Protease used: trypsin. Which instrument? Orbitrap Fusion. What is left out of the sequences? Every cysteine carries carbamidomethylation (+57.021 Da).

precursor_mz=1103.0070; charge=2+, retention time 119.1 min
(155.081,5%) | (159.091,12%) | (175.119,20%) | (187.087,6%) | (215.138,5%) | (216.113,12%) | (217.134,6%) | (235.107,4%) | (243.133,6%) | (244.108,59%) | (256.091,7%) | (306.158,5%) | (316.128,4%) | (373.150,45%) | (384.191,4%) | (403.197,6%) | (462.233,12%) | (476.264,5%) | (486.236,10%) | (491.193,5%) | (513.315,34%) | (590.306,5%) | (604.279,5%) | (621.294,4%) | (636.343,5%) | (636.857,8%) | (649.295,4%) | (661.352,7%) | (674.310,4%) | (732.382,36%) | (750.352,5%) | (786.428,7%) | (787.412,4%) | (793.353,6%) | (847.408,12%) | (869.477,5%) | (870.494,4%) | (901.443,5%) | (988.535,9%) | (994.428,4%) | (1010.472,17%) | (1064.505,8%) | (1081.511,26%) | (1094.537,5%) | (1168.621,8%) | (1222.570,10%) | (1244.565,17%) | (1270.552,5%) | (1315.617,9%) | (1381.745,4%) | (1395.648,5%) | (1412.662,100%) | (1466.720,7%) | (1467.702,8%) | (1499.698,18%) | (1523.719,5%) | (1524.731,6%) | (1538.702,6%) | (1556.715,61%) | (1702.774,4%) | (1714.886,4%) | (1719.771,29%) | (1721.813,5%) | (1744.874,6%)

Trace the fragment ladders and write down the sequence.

For the precursor at m/z 1103.0070 in charge state 2+, the neutral mass is 2203.999 Da.

The y ions, taken from the C-terminus, build up from water plus a proton (19.018):
y1 175.119: +156.101 = R
y2 306.158: +131.039 = M
y4 476.264: +170.106 = a mass that would fit A + V, or G + L/I
y5 590.306: +114.042 = N
y6 661.352: +71.046 = A
y7 732.382: +71.030 = A
y8 847.408: +115.026 = D
y9 1010.472: +163.064 = Y
y10 1081.511: +71.039 = A
y11 1244.565: +163.054 = Y
y12 1315.617: +71.052 = A
y13 1412.662: +97.045 = P
y14 1499.698: +87.036 = S
y15 1556.715: +57.017 = G
y16 1719.771: +163.056 = Y
Remaining mass between the last y ion and MH+: 485.24 = a gap of unknown composition

The b ions, taken from the N-terminus, build up from a proton (1.007):
b2 244.108: +243.101 = a mass that would fit D + Q, or E + N, or G + W
b3 373.150: +129.042 = E
b4 486.236: +113.086 = L/I
b5 649.295: +163.059 = Y
b7 793.353: +144.058 = a mass that would fit G + S

These steps get as far as {243.101}ELYGSPAYAYDAAN{170.106}MR, leaving the gaps open. L = Leu or Ile.

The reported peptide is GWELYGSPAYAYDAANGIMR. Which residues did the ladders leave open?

243.101: GW, 243.101 by calculation
170.106: GI, 170.106 by calculation
Whole peptide: calculated 2204.000 Da, measured 2203.999.

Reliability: 99%
Annotated peaks: imm W at 159.091; y1 at 175.119; internal EL-CO at 215.138; a2 at 216.113; internal AY at 235.107; internal EL at 243.133; b2 at 244.108; y2 at 306.158; internal WE at 316.128; b3 at 373.150; internal PAYA at 403.197; y4 at 476.264; b4 at 486.236; y5 at 590.306; b5 at 649.295; y6 at 661.352; y7 at 732.382; y14²⁺ at 750.352; b7 at 793.353; y8 at 847.408; y9 at 1010.472; y10 at 1081.511; y11 at 1244.565; y12 at 1315.617; y13-NH3 at 1395.648; y13 at 1412.662; y14 at 1499.698; y15-H2O at 1538.702; y15 at 1556.715; y16-NH3 at 1702.774; y16 at 1719.771